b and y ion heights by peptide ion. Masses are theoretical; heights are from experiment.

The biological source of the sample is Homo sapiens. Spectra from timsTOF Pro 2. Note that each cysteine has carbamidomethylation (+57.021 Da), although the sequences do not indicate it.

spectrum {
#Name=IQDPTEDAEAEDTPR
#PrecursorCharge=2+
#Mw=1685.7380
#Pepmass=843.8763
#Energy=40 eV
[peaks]
357.177,537 "b3"
373.219,856 "y3"
488.246,652 "y4"
555.277,571 "b5"
617.289,809 "y5"
688.326,347 "y6"
817.369,849 "y7"
888.406,455 "y8"
999.427,476 "b9"
1003.433,564 "y9"
1132.475,292 "y10"
1314.533,999 "b12"
1330.576,299 "y12"
}

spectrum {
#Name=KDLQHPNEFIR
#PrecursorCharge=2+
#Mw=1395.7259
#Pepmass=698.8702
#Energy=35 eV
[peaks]
244.129,572 "b2"
357.213,586 "b3"
485.272,393 "b4"
564.314,452 "y4"
622.331,815 "b5"
678.357,492 "y5"
719.383,338 "b6"
775.410,999 "y6"
912.469,487 "y7"
1153.611,428 "y9"
1268.638,323 "y10"
}

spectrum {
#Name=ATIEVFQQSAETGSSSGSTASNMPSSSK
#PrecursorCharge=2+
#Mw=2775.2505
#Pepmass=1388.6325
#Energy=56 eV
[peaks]
321.177,337 "y3"
415.219,680 "b4"
505.262,624 "y5"
514.287,805 "b5"
636.302,162 "y6"
661.356,999 "b6"
750.345,343 "y7"
789.414,443 "b7"
837.377,668 "y8"
908.414,743 "y9"
917.473,400 "b8"
1009.462,481 "y10"
1075.542,462 "b10"
1204.584,593 "b11"
1240.547,175 "y13"
1327.579,287 "y14"
1362.654,181 "b13"
}

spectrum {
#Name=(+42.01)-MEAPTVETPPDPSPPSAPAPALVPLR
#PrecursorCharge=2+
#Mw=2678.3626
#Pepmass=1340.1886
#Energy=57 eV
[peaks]
385.256,961 "y3"
597.408,899 "y5"
671.307,986 "b6"
765.498,812 "y7"
800.349,737 "b7"
901.397,999 "b8"
933.588,699 "y9"
}

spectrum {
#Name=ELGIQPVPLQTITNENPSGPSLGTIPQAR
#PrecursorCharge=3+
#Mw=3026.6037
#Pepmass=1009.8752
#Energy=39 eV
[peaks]
300.155,121 "b3"
374.215,525 "y3"
413.239,497 "b4"
471.267,889 "y4"
541.298,162 "b5"
548.809,999 "y11 2+"
640.852,918 "y13 2+"
685.399,531 "y6"
737.419,514 "b7"
742.421,433 "y7"
819.416,456 "y16 2+"
855.505,266 "y8"
942.537,58 "y9"
1039.589,924 "y10"
1075.615,664 "b10"
1096.611,370 "y11"
1146.103,358 "y22 2+"
1176.662,347 "b11"
1244.164,572 "y24 2+"
1280.696,473 "y13"
}

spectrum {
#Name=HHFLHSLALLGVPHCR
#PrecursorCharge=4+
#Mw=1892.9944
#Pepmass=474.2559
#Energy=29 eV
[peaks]
285.134,621 "y4 2+"
335.150,461 "y2"
380.188,727 "b6 2+"
422.194,932 "b3"
436.730,477 "b7 2+"
472.209,999 "y3"
472.248,916 "b8 2+"
535.278,522 "b4"
569.261,228 "y4"
680.369,500 "y12 2+"
725.351,549 "y6"
838.435,677 "y7"
860.449,655 "b15 2+"
943.490,505 "b8"
951.519,455 "y8"
1022.556,483 "y9"
}

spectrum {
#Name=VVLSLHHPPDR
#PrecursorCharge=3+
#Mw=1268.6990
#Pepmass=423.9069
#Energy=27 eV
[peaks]
387.199,248 "y3"
479.746,241 "y8 2+"
484.251,999 "y4"
536.288,534 "y9 2+"
621.310,346 "y5"
758.369,324 "y6"
958.485,205 "y8"
}